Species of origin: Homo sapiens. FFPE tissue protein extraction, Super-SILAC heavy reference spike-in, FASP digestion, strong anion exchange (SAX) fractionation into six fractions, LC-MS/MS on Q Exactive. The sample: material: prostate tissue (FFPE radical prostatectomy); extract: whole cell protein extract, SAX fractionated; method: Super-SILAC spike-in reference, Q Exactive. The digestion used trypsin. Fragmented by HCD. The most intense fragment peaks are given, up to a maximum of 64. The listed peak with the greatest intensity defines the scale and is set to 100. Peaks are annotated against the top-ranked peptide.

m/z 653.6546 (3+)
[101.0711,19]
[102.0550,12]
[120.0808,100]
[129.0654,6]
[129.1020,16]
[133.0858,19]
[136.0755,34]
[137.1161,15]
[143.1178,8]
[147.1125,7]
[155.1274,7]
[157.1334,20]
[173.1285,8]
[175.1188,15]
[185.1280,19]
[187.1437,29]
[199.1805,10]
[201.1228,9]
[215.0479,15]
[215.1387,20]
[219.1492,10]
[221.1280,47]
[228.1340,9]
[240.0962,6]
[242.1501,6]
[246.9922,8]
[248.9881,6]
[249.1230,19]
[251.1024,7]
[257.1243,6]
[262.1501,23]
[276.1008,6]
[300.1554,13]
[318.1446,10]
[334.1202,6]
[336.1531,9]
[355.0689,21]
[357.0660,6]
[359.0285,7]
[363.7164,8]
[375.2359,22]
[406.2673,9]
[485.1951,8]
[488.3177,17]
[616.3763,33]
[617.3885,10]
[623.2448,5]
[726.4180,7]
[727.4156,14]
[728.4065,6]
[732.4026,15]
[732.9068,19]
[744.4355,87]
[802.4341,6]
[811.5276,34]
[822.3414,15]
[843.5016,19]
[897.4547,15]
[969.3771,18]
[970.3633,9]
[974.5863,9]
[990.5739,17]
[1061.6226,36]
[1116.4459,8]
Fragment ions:
- 175.1188: y(1) +R
- 262.1501: y(2) +S
- 375.2359: y(3) +L
- 488.3177: y(4) +L
- 616.3763: y(5) +Q
- 744.4355: y(6) +Q
- 843.5016: y(7) +V
- 990.5739: y(8) +F
- 185.1280: b(2) +LA
- 300.1554: b(3) +D
- 623.2448: b(5) +YC(+57.02)
- 822.3414: b(8) +AGA
- 969.3771: b(9) +M(+15.99)
- 1116.4459: b(10) +F
- 726.4180: y(6)-H2O
- 363.7164: y(6)-H2O²⁺
- 157.1334: a(2)
- 129.0654: internal AG
- 173.1285: internal LS-CO
- 201.1228: internal LS
- 228.1340: internal VQ
- 242.1501: internal QL
- 257.1243: internal QQ
- 276.1008: internal GAM(+15.99)
- 101.0711: imm. Q
- 120.0808: imm. F
- 136.0755: imm. Y
Putative peptide: LADYC(+57.02)AGAM(+15.99)FVQQLLSR (confident, 99%)
Molecular formula: C85H135N23O26S2
Calculated mass: 1957.9390 Da
Error: +1.5 ppm
Explained intensity: 52%
Protein: Ectonucleoside triphosphate diphosphohydrolase 2 (ENTPD2, Q9Y5L3)
Protein positions: 395-411